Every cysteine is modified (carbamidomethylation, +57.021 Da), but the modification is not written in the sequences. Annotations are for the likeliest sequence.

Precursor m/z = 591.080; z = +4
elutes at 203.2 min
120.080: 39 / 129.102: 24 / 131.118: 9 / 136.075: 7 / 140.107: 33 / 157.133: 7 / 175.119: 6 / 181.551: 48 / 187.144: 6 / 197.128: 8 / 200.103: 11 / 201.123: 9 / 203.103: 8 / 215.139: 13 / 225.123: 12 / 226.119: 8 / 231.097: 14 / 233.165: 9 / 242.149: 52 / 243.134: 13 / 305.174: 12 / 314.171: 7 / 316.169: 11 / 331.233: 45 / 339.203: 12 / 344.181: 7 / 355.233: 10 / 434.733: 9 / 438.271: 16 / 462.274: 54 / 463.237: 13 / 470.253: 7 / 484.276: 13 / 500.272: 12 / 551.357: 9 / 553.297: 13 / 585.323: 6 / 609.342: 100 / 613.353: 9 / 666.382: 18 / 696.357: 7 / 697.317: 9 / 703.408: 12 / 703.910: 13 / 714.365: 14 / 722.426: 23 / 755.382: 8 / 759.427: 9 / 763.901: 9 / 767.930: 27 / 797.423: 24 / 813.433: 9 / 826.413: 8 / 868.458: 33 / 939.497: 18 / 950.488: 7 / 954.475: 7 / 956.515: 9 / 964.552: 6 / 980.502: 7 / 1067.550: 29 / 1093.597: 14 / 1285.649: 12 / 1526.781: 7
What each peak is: {"120.080": "imm. F", "129.102": "y1-H2O", "203.103": "internal ET-CO", "215.139": "internal LE-CO", "225.123": "b2-NH3", "231.097": "internal ET", "242.149": "b2", "243.134": "internal LE", "305.174": "y4++", "314.171": "internal IEA", "316.169": "internal MK(+56.03)", "331.233": "y2", "344.181": "internal LET", "355.233": "b3", "462.274": "y3", "463.237": "internal FMK(+56.03)", "484.276": "b4", "500.272": "internal LKEE", "585.323": "b5", "609.342": "y4", "696.357": "b6-H2O", "703.408": "y11++", "703.910": "y11++ isotope", "714.365": "b6", "722.426": "y5", "755.382": "b13-NH3++", "763.901": "b13++", "767.930": "y12++", "964.552": "y7", "1093.597": "y8", "1526.781": "b13"}
Proposed sequence: LQLETEIEALKEELLFMK(+56.03)K
Est. probability: 0.90
Formula: C108H181N23O33S
Monoisotopic mass: 2360.2913 Da
Bond coverage: 14 of 18
Protein: Keratin, type I cytoskeletal 18 (KRT18, P05783)
Organism: Homo sapiens
Observed mass: 2360.291 Da

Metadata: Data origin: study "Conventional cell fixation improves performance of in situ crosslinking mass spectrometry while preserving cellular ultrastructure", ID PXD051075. Species listed for the study: Escherichia coli and Homo sapiens. Sample details: strain: A549; material: cells; treatment: 4% formaldehyde fixation; dose: 1 mM labeling reagent; time: 30 min labeling; medium: Ham's F-12K with 10% FBS. Digested with trypsin. Fragmentation by HCD; spectra measured on Orbitrap Eclipse.